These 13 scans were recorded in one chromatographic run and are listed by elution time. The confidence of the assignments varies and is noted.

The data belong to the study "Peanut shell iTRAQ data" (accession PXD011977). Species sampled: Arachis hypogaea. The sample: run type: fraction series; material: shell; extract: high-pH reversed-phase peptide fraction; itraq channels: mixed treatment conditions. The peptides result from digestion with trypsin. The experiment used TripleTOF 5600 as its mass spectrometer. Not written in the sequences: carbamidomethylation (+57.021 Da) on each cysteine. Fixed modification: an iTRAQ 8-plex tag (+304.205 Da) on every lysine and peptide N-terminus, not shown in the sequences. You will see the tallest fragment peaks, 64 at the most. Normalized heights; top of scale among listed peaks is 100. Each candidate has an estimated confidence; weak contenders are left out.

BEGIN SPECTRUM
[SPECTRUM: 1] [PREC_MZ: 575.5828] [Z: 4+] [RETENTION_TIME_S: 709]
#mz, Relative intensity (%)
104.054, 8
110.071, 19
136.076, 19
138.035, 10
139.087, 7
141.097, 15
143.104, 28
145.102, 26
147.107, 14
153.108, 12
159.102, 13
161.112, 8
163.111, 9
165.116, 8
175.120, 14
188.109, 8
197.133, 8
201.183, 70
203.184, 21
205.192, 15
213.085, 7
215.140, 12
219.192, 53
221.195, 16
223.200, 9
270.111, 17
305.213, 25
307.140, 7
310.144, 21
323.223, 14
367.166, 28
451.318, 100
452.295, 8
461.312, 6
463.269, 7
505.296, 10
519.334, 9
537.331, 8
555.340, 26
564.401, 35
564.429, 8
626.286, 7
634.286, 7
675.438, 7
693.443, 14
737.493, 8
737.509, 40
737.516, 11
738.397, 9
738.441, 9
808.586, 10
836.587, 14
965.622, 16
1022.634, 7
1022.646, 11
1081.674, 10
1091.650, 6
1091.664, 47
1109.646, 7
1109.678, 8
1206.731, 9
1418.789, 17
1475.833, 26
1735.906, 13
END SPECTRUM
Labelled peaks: 104.054 (immonium M); 270.111 (internal PDG); 305.213 (tag ion); 451.318 (y1); 555.340 (b5++); 564.401 (y2); 675.438 (y3-H2O); 693.443 (y3); 737.516 (b1); 808.586 (a2); 836.587 (b2); 965.622 (b3); 1022.646 (b4); 1091.664 (b5-H2O); 1109.678 (b5); 1206.731 (b6); 1418.789 (b8); 1475.833 (b9); 1735.906 (b11)
Putative peptide: KVEGSPPDGMELK 99%
Modifications: only the fixed ones
Elemental formula: C80[13C]21H171N24[15N]3O30S
Mass error: -0.0 ppm
Backbone bonds with an ion: 11 of 12

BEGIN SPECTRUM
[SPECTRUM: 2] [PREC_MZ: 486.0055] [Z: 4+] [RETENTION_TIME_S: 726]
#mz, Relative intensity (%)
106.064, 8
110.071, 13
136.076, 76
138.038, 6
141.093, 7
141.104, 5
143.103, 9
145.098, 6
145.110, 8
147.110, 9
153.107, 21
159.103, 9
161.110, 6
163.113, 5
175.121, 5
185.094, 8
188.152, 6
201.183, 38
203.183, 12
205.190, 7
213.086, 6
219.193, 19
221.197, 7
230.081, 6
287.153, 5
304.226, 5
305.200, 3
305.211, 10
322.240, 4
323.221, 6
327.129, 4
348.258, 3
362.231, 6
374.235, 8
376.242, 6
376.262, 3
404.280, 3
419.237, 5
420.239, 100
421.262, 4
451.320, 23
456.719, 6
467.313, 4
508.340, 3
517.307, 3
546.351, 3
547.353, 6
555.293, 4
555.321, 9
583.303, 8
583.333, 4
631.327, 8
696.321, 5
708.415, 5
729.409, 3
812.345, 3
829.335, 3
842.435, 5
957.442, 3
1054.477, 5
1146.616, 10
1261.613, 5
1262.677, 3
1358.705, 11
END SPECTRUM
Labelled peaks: 136.076 (immonium Y); 305.211 (tag ion); 327.129 (internal PDN); 420.239 (b1); 451.320 (y1); 583.303 (b2); 631.327 (y7++); 729.409 (y3); 1146.616 (y6); 1358.705 (y8)
Putative peptide: DYPDNFRYDK 99%
Modifications: only the fixed ones
Elemental formula: C74[13C]14H129N21[15N]2O26
Mass error: +2.0 ppm
Backbone bonds with an ion: 6 of 9

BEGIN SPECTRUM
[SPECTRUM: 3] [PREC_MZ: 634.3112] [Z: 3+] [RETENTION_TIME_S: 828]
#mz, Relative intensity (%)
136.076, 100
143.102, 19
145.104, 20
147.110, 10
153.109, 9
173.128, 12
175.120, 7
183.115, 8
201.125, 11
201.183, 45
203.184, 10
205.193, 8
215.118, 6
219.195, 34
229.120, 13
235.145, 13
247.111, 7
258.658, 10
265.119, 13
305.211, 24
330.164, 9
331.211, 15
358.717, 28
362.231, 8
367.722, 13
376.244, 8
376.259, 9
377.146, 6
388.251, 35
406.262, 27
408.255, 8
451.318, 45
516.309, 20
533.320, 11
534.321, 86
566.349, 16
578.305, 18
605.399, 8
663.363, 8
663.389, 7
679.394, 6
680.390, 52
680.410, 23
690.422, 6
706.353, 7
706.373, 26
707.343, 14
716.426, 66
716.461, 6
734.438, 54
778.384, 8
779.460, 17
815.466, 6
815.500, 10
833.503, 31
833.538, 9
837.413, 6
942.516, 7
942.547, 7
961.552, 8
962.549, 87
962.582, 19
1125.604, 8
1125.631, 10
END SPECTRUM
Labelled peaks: 175.120 (y1); 331.211 (y3); 376.244 (b1); 578.305 (b3); 706.373 (b4); 707.343 (y6); 778.384 (y7); 837.413 (b5)
Putative peptide: ASDQMTGQAFNDVGR 90%
Modifications: only the fixed ones
Elemental formula: C71[13C]7H125N24[15N]O28S
Mass error: +3.5 ppm
Backbone bonds with an ion: 8 of 14

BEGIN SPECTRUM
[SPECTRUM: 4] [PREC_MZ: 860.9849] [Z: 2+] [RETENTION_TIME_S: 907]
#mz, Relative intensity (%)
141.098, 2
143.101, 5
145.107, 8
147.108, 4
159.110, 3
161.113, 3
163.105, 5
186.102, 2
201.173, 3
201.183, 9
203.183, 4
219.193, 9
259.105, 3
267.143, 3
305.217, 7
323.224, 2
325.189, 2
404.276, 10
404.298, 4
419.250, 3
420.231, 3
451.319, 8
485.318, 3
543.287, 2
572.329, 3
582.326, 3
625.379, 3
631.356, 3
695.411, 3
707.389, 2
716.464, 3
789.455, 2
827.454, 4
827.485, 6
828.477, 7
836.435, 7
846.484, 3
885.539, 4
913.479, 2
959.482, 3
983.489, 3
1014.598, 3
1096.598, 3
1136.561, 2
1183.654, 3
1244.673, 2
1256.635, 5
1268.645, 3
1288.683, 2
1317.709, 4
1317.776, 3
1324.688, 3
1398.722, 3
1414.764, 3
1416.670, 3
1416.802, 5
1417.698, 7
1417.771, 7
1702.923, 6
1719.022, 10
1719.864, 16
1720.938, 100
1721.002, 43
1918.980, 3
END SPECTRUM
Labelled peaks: 404.276 (b1); 451.319 (y1); 625.379 (y3); 707.389 (b4); 836.435 (b5); 885.539 (y5); 983.489 (b6); 1096.598 (b7); 1317.709 (y9)
Putative peptide: VSSEEFISSK 90%
Modifications: only the fixed ones
Elemental formula: C62[13C]14H125N17[15N]2O25
Mass error: +2.8 ppm
Backbone bonds with an ion: 6 of 9

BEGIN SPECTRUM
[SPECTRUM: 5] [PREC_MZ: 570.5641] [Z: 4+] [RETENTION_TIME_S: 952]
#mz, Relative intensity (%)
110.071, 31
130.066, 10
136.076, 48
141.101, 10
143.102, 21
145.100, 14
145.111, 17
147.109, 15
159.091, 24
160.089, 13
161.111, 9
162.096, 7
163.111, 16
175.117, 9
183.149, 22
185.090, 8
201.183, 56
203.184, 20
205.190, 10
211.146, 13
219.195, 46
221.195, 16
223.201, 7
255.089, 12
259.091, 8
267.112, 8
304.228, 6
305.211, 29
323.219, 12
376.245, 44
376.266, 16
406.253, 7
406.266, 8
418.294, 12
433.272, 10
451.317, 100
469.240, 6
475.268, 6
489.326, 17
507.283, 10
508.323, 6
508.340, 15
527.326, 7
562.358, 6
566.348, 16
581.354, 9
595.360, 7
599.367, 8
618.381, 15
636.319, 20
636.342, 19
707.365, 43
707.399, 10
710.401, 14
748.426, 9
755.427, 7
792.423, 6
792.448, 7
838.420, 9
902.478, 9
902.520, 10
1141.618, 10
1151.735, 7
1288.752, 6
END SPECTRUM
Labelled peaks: 305.211 (tag ion); 376.245 (b1); 451.317 (y1); 469.240 (internal PIGNS); 489.326 (b2); 566.348 (y2); 618.381 (b3); 792.448 (y4); 902.478 (b6-H2O)
Putative peptide: ALENTSVPIGNSPEDK 90%
Modifications: only the fixed ones
Elemental formula: C84[13C]14H163N25[15N]2O34
Mass error: +0.3 ppm
Backbone bonds with an ion: 6 of 15

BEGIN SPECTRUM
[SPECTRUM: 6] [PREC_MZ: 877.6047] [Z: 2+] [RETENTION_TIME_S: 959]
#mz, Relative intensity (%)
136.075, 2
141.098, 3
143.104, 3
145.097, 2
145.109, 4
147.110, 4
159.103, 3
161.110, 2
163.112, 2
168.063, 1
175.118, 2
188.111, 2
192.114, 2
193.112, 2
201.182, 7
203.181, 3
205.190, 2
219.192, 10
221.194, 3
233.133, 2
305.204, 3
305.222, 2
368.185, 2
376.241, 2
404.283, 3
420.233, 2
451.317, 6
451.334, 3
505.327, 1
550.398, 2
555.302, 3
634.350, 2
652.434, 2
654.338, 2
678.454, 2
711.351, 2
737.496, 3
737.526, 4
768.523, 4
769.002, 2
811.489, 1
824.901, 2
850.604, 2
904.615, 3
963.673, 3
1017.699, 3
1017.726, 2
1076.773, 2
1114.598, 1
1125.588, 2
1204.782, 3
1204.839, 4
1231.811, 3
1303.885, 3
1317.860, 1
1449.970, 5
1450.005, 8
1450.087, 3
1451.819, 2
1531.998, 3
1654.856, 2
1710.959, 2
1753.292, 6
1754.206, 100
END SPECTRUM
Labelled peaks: 451.317 (y1); 678.454 (y3); 737.526 (b1); 850.604 (b2); 904.615 (y5); 963.673 (b3); 1017.699 (y6); 1076.773 (b4); 1204.839 (b5); 1303.885 (b6); 1754.206 (p)
Putative peptide: KILLQVK 90%
Modifications: only the fixed ones
Elemental formula: C61[13C]21H148N19[15N]3O18
Mass error: -0.5 ppm
Backbone bonds with an ion: 6 of 6

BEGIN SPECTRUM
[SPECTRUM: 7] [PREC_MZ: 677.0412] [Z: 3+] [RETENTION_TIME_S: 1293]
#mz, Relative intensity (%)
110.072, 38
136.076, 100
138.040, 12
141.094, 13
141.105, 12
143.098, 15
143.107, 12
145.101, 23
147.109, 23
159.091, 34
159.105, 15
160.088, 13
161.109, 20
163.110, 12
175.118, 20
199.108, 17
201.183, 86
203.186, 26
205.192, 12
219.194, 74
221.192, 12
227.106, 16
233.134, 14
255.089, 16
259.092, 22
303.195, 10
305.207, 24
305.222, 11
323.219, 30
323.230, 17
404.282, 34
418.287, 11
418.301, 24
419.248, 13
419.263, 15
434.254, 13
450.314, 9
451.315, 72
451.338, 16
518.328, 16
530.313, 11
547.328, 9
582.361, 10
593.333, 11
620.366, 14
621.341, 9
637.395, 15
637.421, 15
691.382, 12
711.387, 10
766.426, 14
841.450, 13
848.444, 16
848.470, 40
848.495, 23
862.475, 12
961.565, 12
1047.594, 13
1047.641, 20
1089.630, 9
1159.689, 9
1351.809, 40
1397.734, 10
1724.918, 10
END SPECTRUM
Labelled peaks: 404.282 (b1); 451.315 (y1); 582.361 (y2); 620.366 (b3); 848.470 (b5); 961.565 (b6); 1089.630 (b7)
Putative peptide: VSELDLQETQMK 90%
Modifications: only the fixed ones
Elemental formula: C73[13C]14H149N21[15N]2O29S
Mass error: -0.2 ppm
Backbone bonds with an ion: 7 of 11

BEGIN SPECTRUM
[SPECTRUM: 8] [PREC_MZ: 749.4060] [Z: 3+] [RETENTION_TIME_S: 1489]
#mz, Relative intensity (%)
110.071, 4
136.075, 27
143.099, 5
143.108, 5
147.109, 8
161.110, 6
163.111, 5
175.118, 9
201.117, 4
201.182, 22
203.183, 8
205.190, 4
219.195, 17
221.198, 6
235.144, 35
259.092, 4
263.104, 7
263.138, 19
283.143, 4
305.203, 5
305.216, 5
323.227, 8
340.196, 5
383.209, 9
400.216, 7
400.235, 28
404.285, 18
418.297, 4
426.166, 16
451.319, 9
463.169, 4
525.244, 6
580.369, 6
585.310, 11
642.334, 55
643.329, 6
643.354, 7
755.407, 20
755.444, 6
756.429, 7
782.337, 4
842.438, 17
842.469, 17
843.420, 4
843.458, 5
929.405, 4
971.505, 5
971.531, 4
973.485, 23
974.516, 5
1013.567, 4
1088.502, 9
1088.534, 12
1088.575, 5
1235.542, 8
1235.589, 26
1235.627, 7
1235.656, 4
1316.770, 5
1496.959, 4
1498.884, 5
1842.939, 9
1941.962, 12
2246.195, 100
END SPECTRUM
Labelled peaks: 136.075 (immonium Y); 404.285 (b1); 451.319 (y1); 580.369 (y2); 1842.939 (y13)
Putative peptide: VVSVEYALRDDDEK 60%

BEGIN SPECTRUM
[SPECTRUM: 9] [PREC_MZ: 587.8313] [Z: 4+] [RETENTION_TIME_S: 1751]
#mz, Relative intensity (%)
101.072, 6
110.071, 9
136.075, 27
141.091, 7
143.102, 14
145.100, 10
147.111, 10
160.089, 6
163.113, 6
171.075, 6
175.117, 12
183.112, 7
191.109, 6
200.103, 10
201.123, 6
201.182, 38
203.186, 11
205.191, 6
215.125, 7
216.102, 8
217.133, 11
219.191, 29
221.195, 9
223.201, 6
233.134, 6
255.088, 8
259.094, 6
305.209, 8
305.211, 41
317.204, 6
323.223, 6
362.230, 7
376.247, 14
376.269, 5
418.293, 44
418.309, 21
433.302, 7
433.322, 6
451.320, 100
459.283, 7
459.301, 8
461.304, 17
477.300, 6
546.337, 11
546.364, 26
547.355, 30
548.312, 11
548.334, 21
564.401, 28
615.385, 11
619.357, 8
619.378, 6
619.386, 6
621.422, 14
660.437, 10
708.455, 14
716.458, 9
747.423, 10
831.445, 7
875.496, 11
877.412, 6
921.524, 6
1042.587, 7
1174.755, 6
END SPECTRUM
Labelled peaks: 101.072 (immonium Q); 136.075 (immonium Y); 305.211 (tag ion); 376.247 (b1); 451.320 (y1); 459.283 (b2-H2O); 477.300 (b2); 548.334 (b3); 564.401 (y2); 619.378 (b4); 621.422 (y3); 708.455 (y4); 747.423 (b5); 875.496 (b6)
Putative peptide: ATAAQQYGTSPFLSGLK 99%
Modifications: only the fixed ones
Elemental formula: C92[13C]14H170N26[15N]2O31
Mass error: -1.5 ppm
Backbone bonds with an ion: 10 of 16

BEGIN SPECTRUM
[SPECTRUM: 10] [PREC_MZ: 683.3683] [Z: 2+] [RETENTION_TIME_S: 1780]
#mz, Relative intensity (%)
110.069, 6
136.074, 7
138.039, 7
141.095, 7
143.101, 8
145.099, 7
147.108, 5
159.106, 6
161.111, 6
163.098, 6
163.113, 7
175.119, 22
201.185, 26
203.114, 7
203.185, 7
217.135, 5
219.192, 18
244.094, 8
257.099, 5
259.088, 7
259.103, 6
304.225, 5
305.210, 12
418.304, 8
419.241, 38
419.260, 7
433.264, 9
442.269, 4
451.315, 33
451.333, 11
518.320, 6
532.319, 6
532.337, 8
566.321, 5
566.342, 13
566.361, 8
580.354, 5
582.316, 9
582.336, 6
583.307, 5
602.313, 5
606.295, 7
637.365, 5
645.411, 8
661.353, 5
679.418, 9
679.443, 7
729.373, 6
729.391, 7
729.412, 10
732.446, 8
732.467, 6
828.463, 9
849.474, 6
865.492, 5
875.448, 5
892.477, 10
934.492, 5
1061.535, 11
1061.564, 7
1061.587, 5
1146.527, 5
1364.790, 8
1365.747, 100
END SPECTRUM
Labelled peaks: 175.119 (y1); 305.210 (tag ion); 419.241 (y3); 518.320 (y4); 606.295 (b3); 875.448 (y7)
Putative peptide: ADDLEVMLR 90%
Modifications: only the fixed ones
Elemental formula: C51[13C]7H100N15[15N]O19S
Mass error: -4.1 ppm
Backbone bonds with an ion: 5 of 8

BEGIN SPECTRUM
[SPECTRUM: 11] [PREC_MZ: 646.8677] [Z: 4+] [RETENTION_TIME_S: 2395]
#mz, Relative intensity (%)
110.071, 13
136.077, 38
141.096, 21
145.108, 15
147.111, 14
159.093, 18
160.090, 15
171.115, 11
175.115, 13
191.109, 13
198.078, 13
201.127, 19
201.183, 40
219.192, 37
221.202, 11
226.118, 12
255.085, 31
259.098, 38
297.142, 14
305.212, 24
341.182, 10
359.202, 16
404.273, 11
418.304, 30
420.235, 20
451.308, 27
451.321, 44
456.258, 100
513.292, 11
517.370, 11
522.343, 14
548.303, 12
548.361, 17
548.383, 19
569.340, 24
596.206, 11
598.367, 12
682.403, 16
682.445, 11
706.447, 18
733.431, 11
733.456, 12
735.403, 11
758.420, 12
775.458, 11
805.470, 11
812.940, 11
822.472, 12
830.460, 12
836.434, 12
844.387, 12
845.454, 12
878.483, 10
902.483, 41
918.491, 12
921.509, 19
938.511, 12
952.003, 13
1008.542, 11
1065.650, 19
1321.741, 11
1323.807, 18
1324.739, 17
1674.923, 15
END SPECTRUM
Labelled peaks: 305.212 (tag ion); 359.202 (y3); 420.235 (b1); 456.258 (y4); 548.303 (b2); 569.340 (y5); 758.420 (b11-NH3++); 812.940 (y15++); 830.460 (b5-NH3); 902.483 (b14++); 952.003 (b15++); 1008.542 (b16++); 1674.923 (b13)
Putative peptide: DQVSIIPFRGDAAEVLLPPSR 90%
Modifications: only the fixed ones
Elemental formula: C109[13C]7H190N31[15N]O34
Mass error: +3.5 ppm
Backbone bonds with an ion: 9 of 20

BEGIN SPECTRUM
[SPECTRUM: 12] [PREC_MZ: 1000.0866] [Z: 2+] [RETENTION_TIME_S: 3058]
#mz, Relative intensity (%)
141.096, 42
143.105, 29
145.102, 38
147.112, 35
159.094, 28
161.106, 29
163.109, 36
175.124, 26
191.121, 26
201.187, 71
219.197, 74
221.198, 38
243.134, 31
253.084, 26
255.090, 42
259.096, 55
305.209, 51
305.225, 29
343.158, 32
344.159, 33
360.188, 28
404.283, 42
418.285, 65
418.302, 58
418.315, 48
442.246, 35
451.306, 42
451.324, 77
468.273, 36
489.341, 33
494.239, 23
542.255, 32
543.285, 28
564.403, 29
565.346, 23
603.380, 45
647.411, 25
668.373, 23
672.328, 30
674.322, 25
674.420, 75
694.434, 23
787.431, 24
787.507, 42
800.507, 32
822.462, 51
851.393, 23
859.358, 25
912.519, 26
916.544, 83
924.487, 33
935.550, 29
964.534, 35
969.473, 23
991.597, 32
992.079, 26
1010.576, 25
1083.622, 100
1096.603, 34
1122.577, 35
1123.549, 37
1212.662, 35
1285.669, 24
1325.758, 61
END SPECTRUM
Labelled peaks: 175.124 (y1); 418.302 (b1); 489.341 (b2); 603.380 (b3); 674.420 (b4); 787.507 (b5); 800.507 (y7); 912.519 (y8-NH3); 916.544 (b6); 1083.622 (y10); 1212.662 (y11); 1325.758 (y12)
Putative peptide: IANALEPGETVLQALR 90%
Modifications: only the fixed ones
Elemental formula: C81[13C]7H151N24[15N]O27
Mass error: +8.5 ppm
Backbone bonds with an ion: 8 of 15

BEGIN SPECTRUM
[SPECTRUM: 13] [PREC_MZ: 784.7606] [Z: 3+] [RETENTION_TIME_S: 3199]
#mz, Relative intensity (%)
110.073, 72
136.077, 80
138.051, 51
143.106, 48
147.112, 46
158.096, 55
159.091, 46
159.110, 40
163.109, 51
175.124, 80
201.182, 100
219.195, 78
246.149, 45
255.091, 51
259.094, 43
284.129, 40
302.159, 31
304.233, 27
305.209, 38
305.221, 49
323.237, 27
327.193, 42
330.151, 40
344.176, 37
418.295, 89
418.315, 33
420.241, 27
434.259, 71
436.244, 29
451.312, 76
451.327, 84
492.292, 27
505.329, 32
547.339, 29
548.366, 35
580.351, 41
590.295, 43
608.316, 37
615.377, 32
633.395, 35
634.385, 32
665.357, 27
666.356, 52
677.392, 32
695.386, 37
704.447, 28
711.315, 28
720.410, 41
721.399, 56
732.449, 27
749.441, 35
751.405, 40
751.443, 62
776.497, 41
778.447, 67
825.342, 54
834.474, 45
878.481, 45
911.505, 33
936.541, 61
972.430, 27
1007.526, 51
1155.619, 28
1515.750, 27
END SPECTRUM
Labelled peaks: 110.073 (immonium H); 608.316 (b3); 721.399 (b4); 749.441 (y6); 834.474 (b5); 878.481 (y7); 1007.526 (y8)
Putative peptide: SESILVQHFEESLNFIR 90%
Modifications: only the fixed ones
Elemental formula: C99[13C]7H166N27[15N]O32
Mass error: +7.3 ppm
Backbone bonds with an ion: 6 of 16